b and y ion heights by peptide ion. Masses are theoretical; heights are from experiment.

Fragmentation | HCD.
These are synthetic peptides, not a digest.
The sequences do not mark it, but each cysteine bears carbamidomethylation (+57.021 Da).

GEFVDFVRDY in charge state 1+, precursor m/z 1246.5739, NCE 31
187.071 / 3% [b2]; 297.108 / 1% [y2]; 334.140 / 21% [b3]; 433.208 / 5% [b4]; 453.209 / 7% [y3]; 548.235 / 12% [b5]; 552.278 / 6% [y4]; 695.304 / 12% [b6]; 699.346 / 100% [y5]; 794.372 / 4% [b7];
814.373 / 5% [y6]; 913.441 / 2% [y7]; 950.473 / 13% [b8]; 1060.510 / 23% [y8]; 1065.500 / 19% [b9]

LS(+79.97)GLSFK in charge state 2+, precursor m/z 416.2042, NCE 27
147.113 / 47% [y1]; 247.652 / 4% [y4++]; 281.090 / 20% [b2]; 294.181 / 59% [y2]; 338.111 / 7% [b3]; 381.213 / 100% [y3]; 451.195 / 2% [b4]; 494.297 / 22% [y4]; 551.319 / 86% [y5]; 718.317 / 87% [y6]

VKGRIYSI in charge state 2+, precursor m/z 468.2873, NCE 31
132.102 / 11% [y1]; 219.134 / 12% [y2]; 228.171 / 3% [b2]; 359.224 / 3% [b6++]; 402.740 / 4% [b7++]; 418.753 / 37% [y7++]; 441.293 / 4% [b4]; 554.377 / 4% [b5]; 708.404 / 100% [y6]; 717.441 / 8% [b6];
804.473 / 7% [b7]; 836.499 / 35% [y7]

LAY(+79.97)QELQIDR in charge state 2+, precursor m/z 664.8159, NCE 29
175.119 / 22% [y1]; 185.128 / 38% [b2]; 290.146 / 34% [y2]; 403.230 / 40% [y3]; 428.158 / 44% [b3]; 451.241 / 1% [y7++]; 531.289 / 65% [y4]; 556.217 / 20% [b4]; 572.755 / 5% [y8++]; 608.274 / 24% [y9++];
644.373 / 58% [y5]; 685.259 / 25% [b5]; 773.415 / 69% [y6]; 798.343 / 10% [b6]; 901.474 / 56% [y7]; 926.402 / 10% [b7]; 1039.486 / 4% [b8]; 1144.503 / 100% [y8]; 1154.513 / 3% [b9]; 1215.541 / 32% [y9]

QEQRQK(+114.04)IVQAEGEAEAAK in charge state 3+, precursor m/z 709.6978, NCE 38
147.113 / 36% [y1]; 218.150 / 32% [y2]; 258.108 / 35% [b2]; 289.187 / 38% [y3]; 418.230 / 26% [y4]; 456.736 / 7% [b6++]; 489.267 / 43% [y5]; 542.268 / 13% [b4]; 618.309 / 9% [y6]; 670.327 / 100% [b5];
675.331 / 51% [y7]; 804.373 / 36% [y8]; 875.411 / 60% [y9]; 912.465 / 25% [b6]; 1003.469 / 23% [y10]; 1025.549 / 19% [b7]; 1102.537 / 19% [y11]; 1124.617 / 12% [b8]

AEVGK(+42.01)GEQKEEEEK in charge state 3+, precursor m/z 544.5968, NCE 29
147.113 / 100% [y1]; 201.087 / 51% [b2]; 276.155 / 89% [y2]; 396.193 / 14% [y6++]; 405.198 / 19% [y3]; 460.222 / 13% [y7++]; 534.241 / 34% [y4]; 553.254 / 40% [y9++]; 663.283 / 54% [y5]; 678.818 / 14% [b12++];
713.346 / 40% [b7]; 716.352 / 62% [y12++]; 791.378 / 39% [y6]; 841.405 / 15% [b8]; 919.437 / 36% [y7]

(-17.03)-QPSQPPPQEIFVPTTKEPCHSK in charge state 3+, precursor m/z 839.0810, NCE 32
209.092 / 56% [b2]; 234.145 / 6% [y2]; 296.124 / 12% [b3]; 371.204 / 13% [y3]; 424.183 / 35% [b4]; 443.216 / 6% [y7++]; 493.740 / 4% [y8++]; 521.235 / 10% [b5]; 531.234 / 4% [y4]; 592.790 / 31% [y10++];
628.287 / 62% [y5]; 757.330 / 9% [y6]; 772.401 / 5% [y13++]; 885.425 / 10% [y7]; 949.477 / 28% [y16++]; 986.472 / 6% [y8]; 998.004 / 87% [y17++]; 1046.530 / 100% [y18++]; 1087.520 / 5% [y9]; 1184.573 / 69% [y10];
1283.641 / 10% [y11]; 1430.710 / 10% [y12]; 1543.794 / 4% [y13]; 1897.948 / 4% [y16]

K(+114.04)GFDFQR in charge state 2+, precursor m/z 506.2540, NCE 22
175.119 / 33% [y1]; 300.167 / 38% [b2]; 303.178 / 23% [y2]; 447.235 / 55% [b3]; 450.246 / 75% [y3]; 562.262 / 58% [b4]; 565.273 / 71% [y4]; 709.330 / 20% [b5]; 712.341 / 100% [y5]; 769.363 / 85% [y6];
837.389 / 26% [b6]

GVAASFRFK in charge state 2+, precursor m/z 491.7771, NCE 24
147.113 / 3% [y1]; 157.097 / 36% [b2]; 228.134 / 36% [b3]; 294.181 / 3% [y2]; 299.171 / 11% [b4]; 342.695 / 3% [y5++]; 378.214 / 18% [y6++]; 386.203 / 3% [b5]; 413.732 / 100% [y7++]; 450.282 / 4% [y3];
463.266 / 5% [y8++]; 597.351 / 14% [y4]; 684.383 / 49% [y5]; 689.373 / 4% [b7]; 755.420 / 45% [y6]; 826.457 / 73% [y7]; 836.441 / 5% [b8]

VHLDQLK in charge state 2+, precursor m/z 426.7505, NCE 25
147.113 / 7% [y1]; 237.135 / 37% [b2]; 260.197 / 3% [y2]; 350.219 / 5% [b3]; 377.216 / 100% [y6++]; 388.255 / 5% [y3]; 465.246 / 3% [b4]; 503.282 / 9% [y4]; 593.304 / 5% [b5]; 616.366 / 54% [y5];
706.388 / 3% [b6]; 753.425 / 5% [y6]

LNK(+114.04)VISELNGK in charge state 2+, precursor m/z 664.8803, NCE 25
147.113 / 21% [y1]; 204.134 / 19% [y2]; 228.134 / 14% [b2]; 318.177 / 16% [y3]; 431.261 / 13% [y4]; 470.272 / 39% [b3]; 551.317 / 56% [y9++]; 569.341 / 39% [b4]; 608.338 / 60% [y10++]; 647.336 / 84% [y6];
682.425 / 28% [b5]; 760.420 / 100% [y7]; 859.488 / 73% [y8]; 898.499 / 15% [b7]; 1011.583 / 12% [b8]; 1101.626 / 16% [y9]